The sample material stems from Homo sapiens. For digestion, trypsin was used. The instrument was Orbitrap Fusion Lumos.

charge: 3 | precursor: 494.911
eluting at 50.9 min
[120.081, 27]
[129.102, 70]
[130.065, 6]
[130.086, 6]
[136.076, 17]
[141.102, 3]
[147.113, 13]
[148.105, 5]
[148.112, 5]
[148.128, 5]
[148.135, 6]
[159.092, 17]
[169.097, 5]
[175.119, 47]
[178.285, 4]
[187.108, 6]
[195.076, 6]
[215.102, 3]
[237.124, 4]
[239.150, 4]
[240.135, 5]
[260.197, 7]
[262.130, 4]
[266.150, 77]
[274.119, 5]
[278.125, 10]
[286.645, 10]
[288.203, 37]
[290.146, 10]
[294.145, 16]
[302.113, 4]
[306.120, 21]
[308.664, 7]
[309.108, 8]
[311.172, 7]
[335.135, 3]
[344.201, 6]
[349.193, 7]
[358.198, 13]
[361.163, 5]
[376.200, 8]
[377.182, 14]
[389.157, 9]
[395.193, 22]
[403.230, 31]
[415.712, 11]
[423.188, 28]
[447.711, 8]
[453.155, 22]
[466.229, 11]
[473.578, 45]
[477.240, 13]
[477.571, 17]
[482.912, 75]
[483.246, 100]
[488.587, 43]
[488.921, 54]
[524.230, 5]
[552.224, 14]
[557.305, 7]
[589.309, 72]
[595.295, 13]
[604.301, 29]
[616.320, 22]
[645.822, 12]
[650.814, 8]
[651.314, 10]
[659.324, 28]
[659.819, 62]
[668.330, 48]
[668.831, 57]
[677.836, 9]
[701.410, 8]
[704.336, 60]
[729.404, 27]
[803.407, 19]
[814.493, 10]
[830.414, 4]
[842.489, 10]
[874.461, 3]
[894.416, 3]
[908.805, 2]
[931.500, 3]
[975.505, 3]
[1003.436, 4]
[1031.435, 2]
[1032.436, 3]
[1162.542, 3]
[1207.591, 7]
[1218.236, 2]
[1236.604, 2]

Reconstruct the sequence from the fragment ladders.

Neutral mass 1481.711 Da (precursor m/z 494.911, 3+).

y series (read from the C-terminus; start 19.018, water plus a proton):
y1 175.119: +156.101 = R
y2 290.146: +115.027 = D
y3 403.230: +113.084 = L/I
y4 589.309: +186.079 = W
y5 704.336: +115.027 = D
y6 803.407: +99.071 = V
y7 931.500: +128.093 = K
Step from the last y ion to MH+: 551.22 = a gap, left open

b series, read from the N-terminus, beginning at a proton (1.007):
b? 306.120: +305.113 = a gap, left open
b? 453.155: +147.035 = M(+15.99)
b? 552.224: +99.069 = V
b? 894.416: +342.192 = tentatively R + W, order unknown

What the steps support is (305.113 Da)M(ox)VKVDWLDR; they leave the rest open. Any L could be I.

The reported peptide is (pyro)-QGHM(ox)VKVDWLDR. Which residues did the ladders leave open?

(pyro)-QGH weighs 305.112, for the gap of 305.113.
The peptide's calculated mass is 1481.709 Da.

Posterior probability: 0.99
Peak identities: {"175.119": "y(1)", "290.146": "y(2)", "403.230": "y(3)", "589.309": "y(4)", "704.336": "y(5)", "803.407": "y(6)", "931.500": "y(7)", "306.120": "b(3)", "453.155": "b(4)", "552.224": "b(5)", "894.416": "b(8)", "447.711": "b(8)^2+", "286.645": "y(4)-17^2+", "677.836": "y(11)-17^2+", "389.157": "b(4)-64", "616.320": "b(6)-64", "830.414": "b(8)-64", "278.125": "a(3)", "524.230": "a(5)", "473.578": "parent-64^3+", "159.092": "imm(W)"}